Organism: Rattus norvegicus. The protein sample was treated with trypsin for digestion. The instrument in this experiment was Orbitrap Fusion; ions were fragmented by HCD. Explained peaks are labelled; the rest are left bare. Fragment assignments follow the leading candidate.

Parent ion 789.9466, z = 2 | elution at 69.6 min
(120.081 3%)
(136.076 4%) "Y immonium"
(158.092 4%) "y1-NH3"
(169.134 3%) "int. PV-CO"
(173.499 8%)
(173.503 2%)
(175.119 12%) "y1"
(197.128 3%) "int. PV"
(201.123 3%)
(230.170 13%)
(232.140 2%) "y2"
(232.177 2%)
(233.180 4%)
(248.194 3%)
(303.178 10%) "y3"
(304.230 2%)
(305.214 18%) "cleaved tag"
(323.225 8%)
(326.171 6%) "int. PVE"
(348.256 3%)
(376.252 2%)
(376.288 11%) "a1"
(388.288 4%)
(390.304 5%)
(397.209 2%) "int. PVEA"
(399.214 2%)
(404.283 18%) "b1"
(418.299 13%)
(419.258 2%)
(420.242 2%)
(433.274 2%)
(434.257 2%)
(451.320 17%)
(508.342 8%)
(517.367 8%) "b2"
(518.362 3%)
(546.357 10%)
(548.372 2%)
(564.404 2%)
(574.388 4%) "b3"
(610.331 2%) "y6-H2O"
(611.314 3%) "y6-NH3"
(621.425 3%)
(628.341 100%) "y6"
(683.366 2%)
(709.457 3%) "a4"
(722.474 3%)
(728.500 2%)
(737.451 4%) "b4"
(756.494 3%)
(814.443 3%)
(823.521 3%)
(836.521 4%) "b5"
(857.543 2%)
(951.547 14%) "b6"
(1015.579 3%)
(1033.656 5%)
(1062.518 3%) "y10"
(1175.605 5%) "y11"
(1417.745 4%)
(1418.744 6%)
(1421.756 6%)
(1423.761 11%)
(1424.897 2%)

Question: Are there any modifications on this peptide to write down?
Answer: Yes, it is modified: a TMTpro tag on the N-terminus.

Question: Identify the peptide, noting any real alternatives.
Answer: [+304.2071]-VLGYVDPVEAGR
Posterior probability: 0.99
Not ruled out: none

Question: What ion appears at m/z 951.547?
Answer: Ion: b6. m/z: 951.547. Corresponds to the first 6 residues (VLGYVD), charge 1+.

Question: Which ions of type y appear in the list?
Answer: y1, y2, y3, y6, y10 and y11.

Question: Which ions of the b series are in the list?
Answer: b1, b2, b3, b4, b5 and b6.